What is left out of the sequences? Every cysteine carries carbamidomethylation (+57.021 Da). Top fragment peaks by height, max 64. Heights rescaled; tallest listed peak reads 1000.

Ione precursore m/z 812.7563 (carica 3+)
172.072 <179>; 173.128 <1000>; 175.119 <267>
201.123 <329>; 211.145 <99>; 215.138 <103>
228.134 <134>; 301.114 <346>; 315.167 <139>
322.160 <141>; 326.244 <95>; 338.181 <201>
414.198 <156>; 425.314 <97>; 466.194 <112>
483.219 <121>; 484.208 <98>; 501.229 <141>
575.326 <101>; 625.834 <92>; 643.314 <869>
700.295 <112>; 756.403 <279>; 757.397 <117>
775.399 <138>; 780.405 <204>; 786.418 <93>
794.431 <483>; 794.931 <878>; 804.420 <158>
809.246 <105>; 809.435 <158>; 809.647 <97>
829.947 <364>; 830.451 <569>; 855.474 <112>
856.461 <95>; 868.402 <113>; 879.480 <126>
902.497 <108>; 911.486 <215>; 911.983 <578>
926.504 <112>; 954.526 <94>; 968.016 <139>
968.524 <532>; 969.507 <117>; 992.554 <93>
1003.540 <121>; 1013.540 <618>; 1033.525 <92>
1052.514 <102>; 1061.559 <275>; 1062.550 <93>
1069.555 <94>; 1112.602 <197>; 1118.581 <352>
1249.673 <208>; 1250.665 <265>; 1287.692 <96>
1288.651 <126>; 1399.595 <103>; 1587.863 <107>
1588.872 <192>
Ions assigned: y1 +R (175.119) | y7 (643.314) | y7(2+) (322.160) | y8 +L (756.403) | y9 +V (855.474) | y10 +A (926.504) | y11 +S (1013.540) | y12 +V (1112.602) | y13 +H (1249.673) | y16 +PLQ[+0.9840] (1588.872) | y16(2+) (794.931) | y17(2+) +A (830.451) | y18(2+) +Y (911.983) | y19(2+) +L (968.524) | y21(2+) +GE (1061.559) | y22(2+) +N (1118.581) | b2 +SI (201.123) | b3 +N (315.167) | b5 +GE (501.229) | y16-NH3(2+) (786.418) | b5-H2O (483.219) | b5-NH3 (484.208) | a2 (173.128) | int NG (172.072) | int PL (211.145) | int IN (228.134) | int NGE (301.114) | int INGE (414.198)
Hits: {"SINGELYAPLQ[+0.9840]HVSAVLPGGAADR": "85%", "anything else": "15%"}
Precursor mass error: +1.1 ppm
Cleavages seen: 14 of 23
Neutral mass: 2435.247 Da

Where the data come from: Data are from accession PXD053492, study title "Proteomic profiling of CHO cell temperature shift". Sample species: Cricetulus griseus. Experimental condition: strain: CHO-K1 (monoclonal antibody producing); material: cells; medium: SFM-II; treatment: temperature shift to 31 °C. The proteins were cleaved with trypsin. Which instrument and fragmentation? Orbitrap Eclipse and HCD.